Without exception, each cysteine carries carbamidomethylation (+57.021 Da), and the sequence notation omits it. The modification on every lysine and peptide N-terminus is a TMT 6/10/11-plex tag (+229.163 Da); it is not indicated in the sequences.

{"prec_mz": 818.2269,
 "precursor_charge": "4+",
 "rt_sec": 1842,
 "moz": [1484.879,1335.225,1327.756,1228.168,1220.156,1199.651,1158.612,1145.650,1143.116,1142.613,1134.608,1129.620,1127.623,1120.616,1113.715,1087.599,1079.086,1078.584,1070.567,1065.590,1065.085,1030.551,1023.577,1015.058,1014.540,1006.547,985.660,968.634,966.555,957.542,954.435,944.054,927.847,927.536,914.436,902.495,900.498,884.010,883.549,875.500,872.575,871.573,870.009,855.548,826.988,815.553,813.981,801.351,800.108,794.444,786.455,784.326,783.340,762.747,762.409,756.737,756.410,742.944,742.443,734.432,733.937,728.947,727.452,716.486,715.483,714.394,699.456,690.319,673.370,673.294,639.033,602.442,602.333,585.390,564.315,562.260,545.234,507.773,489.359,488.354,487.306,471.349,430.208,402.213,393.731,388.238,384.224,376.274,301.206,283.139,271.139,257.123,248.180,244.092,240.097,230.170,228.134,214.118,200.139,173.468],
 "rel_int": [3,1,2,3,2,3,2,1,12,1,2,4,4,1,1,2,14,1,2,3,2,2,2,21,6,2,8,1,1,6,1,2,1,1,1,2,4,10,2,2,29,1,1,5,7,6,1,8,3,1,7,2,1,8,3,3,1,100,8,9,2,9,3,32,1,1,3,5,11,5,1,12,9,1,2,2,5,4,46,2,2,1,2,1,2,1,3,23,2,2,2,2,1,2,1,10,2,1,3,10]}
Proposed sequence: ASVN(+0.98)ALNNLKPANFDQQLGVNIIK
Match confidence: confident, 99%
Other candidates: none
PTMs: deamidation on N4
Formula: C138[13C]12H248N35[15N]3O42
Share of listed intensity explained: 78%
Precursor neutral mass: 3268.878 Da
Residues whose order the peaks leave open: P11-A12
Assignments:
y1	376.274
y2	489.359
y3	602.442
y4	716.486
y5	815.553
y6	872.575
y7	985.660
y8	1113.715
b1	301.206
b2	388.238
b3	487.306
b4	602.333
b5	673.370
b6	786.455
b7	900.498
b8	1014.540
b9	1127.623
b10	1484.879
b10^2	742.944
b12^2	826.988
b13^2	884.010
b14^2	957.542
b15^2	1015.058
b16^2	1079.086
b17^2	1143.116
b18^2	1199.651
b19^2	1228.168
y2-H2O	471.349
y4-NH3	699.456
y6-NH3	855.548
y7-NH3	968.634
b10-H2O^2	733.937
b10-NH3^2	734.432
b13-NH3^2	875.500
b15-NH3^2	1006.547
b16-NH3^2	1070.567
b17-NH3^2	1134.608
internal-LN-CO	200.139
internal-VN	214.118
internal-LN	228.134
internal-DQ	244.092
internal-QQ	257.123
internal-GVN	271.139
internal-PAN	283.139
internal-LGVN	384.224
internal-PANF	430.208
internal-PANFD	545.234
internal-NLK	585.390
internal-PANFDQ	673.294
cleaved tag	230.170

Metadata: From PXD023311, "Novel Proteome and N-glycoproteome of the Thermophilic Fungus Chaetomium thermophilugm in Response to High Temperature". This sample is of Thermochaetoides thermophila origin. The sample: strain: CGMCC 3.17990; material: mycelium; medium: CCM medium; time: 3 days growth; temperature: 30, 50 and 55 °C mixed in one TMT set; fraction: 2. The protease used was trypsin. Mass spectrometer Q Exactive Plus, fragmentation HCD.